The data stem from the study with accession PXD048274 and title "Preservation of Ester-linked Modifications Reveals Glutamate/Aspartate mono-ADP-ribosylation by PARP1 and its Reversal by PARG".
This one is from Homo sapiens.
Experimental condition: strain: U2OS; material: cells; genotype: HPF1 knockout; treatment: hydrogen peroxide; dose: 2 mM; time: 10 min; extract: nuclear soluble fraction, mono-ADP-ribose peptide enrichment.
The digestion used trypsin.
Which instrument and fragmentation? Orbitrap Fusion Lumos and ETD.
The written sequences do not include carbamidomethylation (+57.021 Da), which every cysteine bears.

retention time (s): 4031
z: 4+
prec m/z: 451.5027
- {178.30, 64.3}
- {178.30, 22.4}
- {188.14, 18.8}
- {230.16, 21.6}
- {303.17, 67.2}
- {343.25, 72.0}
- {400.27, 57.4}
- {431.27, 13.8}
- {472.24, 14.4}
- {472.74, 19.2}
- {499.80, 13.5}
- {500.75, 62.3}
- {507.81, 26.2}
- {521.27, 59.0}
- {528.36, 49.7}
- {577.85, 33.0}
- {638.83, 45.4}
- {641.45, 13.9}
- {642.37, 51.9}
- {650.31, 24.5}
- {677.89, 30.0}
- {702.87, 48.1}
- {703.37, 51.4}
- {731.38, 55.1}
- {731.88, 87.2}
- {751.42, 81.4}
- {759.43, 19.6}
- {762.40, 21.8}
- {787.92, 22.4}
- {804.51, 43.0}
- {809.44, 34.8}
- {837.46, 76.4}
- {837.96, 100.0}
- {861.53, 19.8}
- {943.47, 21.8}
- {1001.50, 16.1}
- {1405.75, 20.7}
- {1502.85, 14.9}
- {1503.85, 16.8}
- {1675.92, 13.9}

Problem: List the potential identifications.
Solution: AVDFAERHGYIKGIVK
Certainty: near certain, 99%

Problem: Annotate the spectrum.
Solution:
188.14: c2
230.16: z2
303.17: c3
343.25: z3
400.27: z4
431.27: z8 2+
472.24: c8 2+
499.80: z9 2+
500.75: c9 2+
521.27: c5
528.36: z5
577.85: z10 2+
638.83: c11 2+
641.45: z6
642.37: z11 2+
650.31: c6
677.89: z12 2+
702.87: c12 2+
703.37: c12 2+ M+1
731.38: c13 2+
731.88: c13 2+ M+1
751.42: z13 2+
787.92: c14 2+
804.51: z7
837.46: c15 2+
837.96: c15 2+ M+1
861.53: z8
943.47: c8
1502.85: z13+H
1503.85: z13+H M+1

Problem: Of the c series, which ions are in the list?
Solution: c2, c3, c5, c6, c8, c9, c11, c12, c13, c14 and c15.

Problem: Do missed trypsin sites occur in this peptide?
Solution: 2, namely after R7 and K12.